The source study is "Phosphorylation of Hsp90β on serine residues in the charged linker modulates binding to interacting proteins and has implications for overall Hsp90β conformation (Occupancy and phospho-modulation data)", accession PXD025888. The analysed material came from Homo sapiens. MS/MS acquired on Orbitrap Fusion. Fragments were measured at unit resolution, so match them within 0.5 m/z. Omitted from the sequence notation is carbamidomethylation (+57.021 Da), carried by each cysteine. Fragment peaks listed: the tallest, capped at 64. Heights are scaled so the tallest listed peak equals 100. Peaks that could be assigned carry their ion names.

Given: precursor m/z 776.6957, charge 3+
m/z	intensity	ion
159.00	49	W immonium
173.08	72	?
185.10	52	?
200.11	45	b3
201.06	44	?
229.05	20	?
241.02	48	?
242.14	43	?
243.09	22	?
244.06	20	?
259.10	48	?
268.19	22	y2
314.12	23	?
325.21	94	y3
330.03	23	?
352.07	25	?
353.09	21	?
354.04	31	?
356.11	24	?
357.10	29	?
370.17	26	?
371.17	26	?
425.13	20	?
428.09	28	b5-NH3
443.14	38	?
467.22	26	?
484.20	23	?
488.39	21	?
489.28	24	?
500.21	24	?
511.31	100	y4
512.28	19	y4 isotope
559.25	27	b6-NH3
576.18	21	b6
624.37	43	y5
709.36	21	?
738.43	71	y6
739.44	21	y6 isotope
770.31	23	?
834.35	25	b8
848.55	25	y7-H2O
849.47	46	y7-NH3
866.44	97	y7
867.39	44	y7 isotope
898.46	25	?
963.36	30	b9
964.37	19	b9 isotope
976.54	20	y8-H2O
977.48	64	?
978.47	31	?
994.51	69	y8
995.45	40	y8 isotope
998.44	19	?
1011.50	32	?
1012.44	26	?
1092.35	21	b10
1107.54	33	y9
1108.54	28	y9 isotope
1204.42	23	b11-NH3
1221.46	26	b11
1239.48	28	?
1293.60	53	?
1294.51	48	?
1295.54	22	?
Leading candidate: AAGMNMEEEEELQQNLWGLK[+8.0142] - 0.99
Mass error: -0.0 ppm; Explained intensity: 48%; Bonds covered: 13 of 19